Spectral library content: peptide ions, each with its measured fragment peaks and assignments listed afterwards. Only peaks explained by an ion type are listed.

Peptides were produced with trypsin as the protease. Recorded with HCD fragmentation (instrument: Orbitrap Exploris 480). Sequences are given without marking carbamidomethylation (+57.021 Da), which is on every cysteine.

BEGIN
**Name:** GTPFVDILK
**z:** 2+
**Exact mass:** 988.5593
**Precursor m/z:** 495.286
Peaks
120.081, 63 = imm(F)
129.102, 183 = y1-H2O
130.086, 214 = y1-NH3
131.081, 407 = a2
131.087, 29 = y1-NH3 M+1
141.065, 17 = b2-H2O
147.112, 365 = y1
159.076, 310 = b2
201.123, 27 = DI-CO internal
217.133, 448 = PF-CO internal
229.118, 30 = DI internal
242.186, 22 = y2-H2O
245.128, 317 = PF internal
260.197, 150 = y2
328.185, 87 = VDI internal
342.201, 25 = DIL internal
344.196, 121 = PFV internal
362.170, 148 = FVD internal
373.280, 173 = y3
416.251, 999 = y7++
441.271, 28 = VDIL internal
459.223, 525 = PFVD internal
475.254, 102 = FVDI internal
486.282, 30 = precursor-H2O++
488.306, 182 = y4
572.307, 323 = PFVDI internal
587.375, 502 = y5
599.280, 20 = b6-H2O
685.391, 61 = PFVDIL internal
712.363, 29 = b7-H2O
734.443, 817 = y6
813.485, 19 = y7-H2O
831.496, 403 = y7
END
Assignment confidence: near certain

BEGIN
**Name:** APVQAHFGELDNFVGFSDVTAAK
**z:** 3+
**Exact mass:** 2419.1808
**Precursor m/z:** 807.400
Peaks
120.080, 605 = imm(F)
129.103, 49 = y1-H2O
141.102, 107 = a2
169.097, 137 = b2
230.077, 64 = DN internal
234.124, 37 = NF-CO internal
243.133, 30 = EL internal
262.119, 33 = NF internal
289.187, 92 = y3
325.187, 39 = PVQ internal
390.235, 170 = y4
467.258, 51 = b5
469.229, 95 = b9++
489.301, 96 = y5
525.771, 39 = b10++
583.284, 237 = b11++
604.323, 101 = b6
631.794, 80 = b12-NH3++
640.306, 445 = b12++
691.360, 170 = y7
713.840, 134 = b13++
714.344, 146 = b13++ M+1
838.433, 145 = y8
877.439, 42 = y9-H2O
895.450, 999 = y9
937.451, 111 = b9
994.521, 333 = y10
1050.535, 97 = b10
1141.592, 52 = y11
1165.564, 139 = b11
1279.611, 203 = b12
1426.661, 71 = b13
1427.672, 112 = b13 M+1
END
Assignment confidence: near certain

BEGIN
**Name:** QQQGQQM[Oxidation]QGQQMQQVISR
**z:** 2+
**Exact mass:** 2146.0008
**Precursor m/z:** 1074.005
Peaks
175.118, 345 = y1
239.113, 132 = b2-H2O
240.097, 283 = b2-NH3
257.124, 275 = b2
262.151, 999 = y2
314.145, 177 = QQG internal
367.171, 129 = b3-H2O
368.155, 251 = b3-NH3
375.234, 871 = y3
385.182, 154 = b3
424.193, 74 = b4-H2O
425.176, 291 = b4-NH3
442.203, 232 = b4
461.179, 70 = GQQM[Oxidation] internal
474.302, 502 = y4
552.252, 90 = b5-H2O
553.235, 217 = b5-NH3
570.260, 96 = b5
602.361, 408 = y5
680.312, 81 = b6-H2O
681.292, 239 = b6-NH3
730.419, 453 = y6
828.331, 156 = b7-NH3
861.458, 424 = y7
936.942, 88 = y16-H2O++
937.440, 137 = y16-NH3++
989.516, 366 = y8
1013.406, 92 = b9-NH3
1065.000, 601 = precursor-H2O++
1065.500, 912 = precursor-NH3++
1117.576, 206 = y9
1157.572, 71 = y10-NH3
1174.596, 663 = y10
1285.633, 120 = y11-NH3
1302.654, 390 = y11
1385.690, 246 = y12-CH4SO
1449.691, 353 = y12
1513.748, 165 = y13-CH4SO
1560.733, 74 = y13-NH3
1577.749, 189 = y13
1698.824, 123 = y15-CH4SO
1762.830, 165 = y15
END
Assignment confidence: near certain